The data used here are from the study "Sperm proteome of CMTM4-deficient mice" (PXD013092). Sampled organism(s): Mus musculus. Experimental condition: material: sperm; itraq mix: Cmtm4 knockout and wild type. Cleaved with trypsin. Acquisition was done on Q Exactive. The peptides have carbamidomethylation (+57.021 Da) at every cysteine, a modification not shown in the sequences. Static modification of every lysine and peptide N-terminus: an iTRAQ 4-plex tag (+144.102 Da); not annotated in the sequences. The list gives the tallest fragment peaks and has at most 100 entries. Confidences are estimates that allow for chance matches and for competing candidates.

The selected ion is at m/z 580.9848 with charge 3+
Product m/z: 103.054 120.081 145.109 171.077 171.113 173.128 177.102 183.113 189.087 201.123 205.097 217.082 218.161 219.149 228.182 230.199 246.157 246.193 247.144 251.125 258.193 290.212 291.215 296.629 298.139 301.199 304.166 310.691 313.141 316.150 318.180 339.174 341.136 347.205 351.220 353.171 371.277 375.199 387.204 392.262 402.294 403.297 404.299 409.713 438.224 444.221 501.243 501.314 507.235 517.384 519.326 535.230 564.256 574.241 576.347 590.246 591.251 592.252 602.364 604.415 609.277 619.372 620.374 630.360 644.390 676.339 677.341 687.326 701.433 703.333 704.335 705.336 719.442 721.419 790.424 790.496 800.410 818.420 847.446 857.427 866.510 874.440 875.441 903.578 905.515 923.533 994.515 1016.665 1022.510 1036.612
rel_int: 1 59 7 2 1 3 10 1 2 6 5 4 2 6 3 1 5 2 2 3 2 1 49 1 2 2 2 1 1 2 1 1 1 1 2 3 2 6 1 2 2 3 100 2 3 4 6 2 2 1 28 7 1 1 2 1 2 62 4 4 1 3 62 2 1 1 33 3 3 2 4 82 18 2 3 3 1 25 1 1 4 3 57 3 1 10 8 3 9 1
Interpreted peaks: y1 +K (291.215) | y2 +L (404.299) | y3 +D (519.326) | y4 +T (620.374) | y4(2+) (310.691) | y5 +V (719.442) | y6 +F (866.510) | y7 +G (923.533) | y8 +L (1036.612) | b1 +T (246.157) | b2 +E (375.199) | b3 +C (535.230) | b4 +G (592.252) | b5 +L (705.336) | b6 +L (818.420) | b7 +G (875.441) | b8 +F (1022.510) | y3-18 (501.314) | y4-18 (602.364) | y5-18 (701.433) | y5-18(2+) (351.220) | y7-18 (905.515) | b4-18 (574.241) | b5-18 (687.326) | b6-18 (800.410) | b7-18 (857.427) | a1 (218.161) | a2 (347.205) | a3 (507.235) | a4 (564.256) | a5 (677.341) | a6 (790.424) | a7 (847.446) | a8 (994.515) | int(GL) (171.113) | int(VT-28) (173.128) | int(GF-28) (177.102) | int(VT-18) (183.113) | int(TD-28) (189.087) | int(VT) (201.123) | int(GF) (205.097) | int(TD) (217.082) | int(FV-28) (219.149) | int(FV) (247.144) | int(VTD-18) (298.139) | int(GFV) (304.166) | int(VTD) (316.150) | int(LGF) (318.180) | imm(F) (120.081) | whole tag (145.109)
Rank 1: TECGLLGFVTDLK (prob. 0.99)
Formula: C72[13C]6H129N17[15N]2O23S | Precursor error: -2.6 ppm | Intensity explained: 89% | Bonds covered: 12 of 12 | Taxon: Mus musculus | Neutral mass: 1739.933 Da | Residues the ladder does not order: none